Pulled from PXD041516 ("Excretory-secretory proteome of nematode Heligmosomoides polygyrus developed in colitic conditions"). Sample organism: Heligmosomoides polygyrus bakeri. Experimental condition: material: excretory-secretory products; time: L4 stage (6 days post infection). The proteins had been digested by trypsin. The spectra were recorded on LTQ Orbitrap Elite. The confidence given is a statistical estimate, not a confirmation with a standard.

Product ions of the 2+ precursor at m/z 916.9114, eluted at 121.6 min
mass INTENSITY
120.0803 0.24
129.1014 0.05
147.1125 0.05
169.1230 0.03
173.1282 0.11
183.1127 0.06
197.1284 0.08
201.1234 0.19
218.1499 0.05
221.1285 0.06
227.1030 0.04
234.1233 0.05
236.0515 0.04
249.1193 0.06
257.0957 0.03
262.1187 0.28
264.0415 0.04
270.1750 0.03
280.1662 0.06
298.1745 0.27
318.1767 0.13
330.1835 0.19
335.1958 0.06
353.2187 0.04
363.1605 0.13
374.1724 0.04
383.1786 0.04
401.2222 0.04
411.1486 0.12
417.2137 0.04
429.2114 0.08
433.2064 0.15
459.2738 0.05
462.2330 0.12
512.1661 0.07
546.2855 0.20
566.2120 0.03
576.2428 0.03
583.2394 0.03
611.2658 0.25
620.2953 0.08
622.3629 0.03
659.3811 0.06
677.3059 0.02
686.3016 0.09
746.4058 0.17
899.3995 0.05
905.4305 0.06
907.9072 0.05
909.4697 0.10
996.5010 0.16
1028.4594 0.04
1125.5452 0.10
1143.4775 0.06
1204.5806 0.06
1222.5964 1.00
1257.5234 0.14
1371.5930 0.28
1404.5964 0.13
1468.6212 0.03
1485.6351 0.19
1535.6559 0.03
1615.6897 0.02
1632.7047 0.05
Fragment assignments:
  147.1125 y1 +K
  318.1767 y3 +GN
  433.2064 y4 +D
  546.2855 y5 +L
  746.4058 y7 +SI
  909.4697 y8 +Y
  996.5010 y9 +S
  1125.5452 y10 +E
  1222.5964 y11 +P
  1371.5930 y12 +C[Methylthio]
  686.3016 y12 2+
  1485.6351 y13 +N
  1632.7047 y14 +F
  201.1234 b2 +VT
  462.2330 b4 +FN
  129.1014 y1-H2O
  1204.5806 y11-H2O
  1468.6212 y13-NH3
  1615.6897 y14-NH3
  183.1127 b2-H2O
  330.1835 b3-H2O
  173.1282 a2
  907.9072 precursor-H2O 2+
  227.1030 int. PE
  234.1233 int. FN-CO
  262.1187 int. FN
  512.1661 int. TFNC[Methylthio]
  120.0803 imm. F
Match: VTFNC[Methylthio]PESYSILDGNK - near certain
Modified residues: methylthio (MMTS) blocking on C5
Monoisotopic mass: 1831.8121 Da
Precursor mass error: -2.1 ppm
Intensity explained: 64%
Measured neutral mass: 1831.808 Da